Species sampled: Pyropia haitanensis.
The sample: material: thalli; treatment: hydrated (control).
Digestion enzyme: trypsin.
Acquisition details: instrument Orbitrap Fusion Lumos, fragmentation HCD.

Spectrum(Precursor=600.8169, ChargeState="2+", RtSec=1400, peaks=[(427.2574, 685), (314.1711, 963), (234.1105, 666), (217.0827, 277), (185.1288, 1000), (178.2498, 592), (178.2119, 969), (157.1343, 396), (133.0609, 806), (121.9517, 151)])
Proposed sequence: IAEIINNQATN [99%]
Modifications: none; Precursor error: +3.9 ppm; Intensity explained: 74%; Backbone bonds with an ion: 5 of 10; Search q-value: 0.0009; Source protein: Allophycocyanin beta 18 subunit (apcF, M9PQW0); Precursor neutral mass: 1199.619 Da
Explained peaks: y1 = 133.0609, a2 = 157.1343, b2 = 185.1288, y2-17 = 217.0827, y2 = 234.1105, b3 = 314.1711, b4 = 427.2574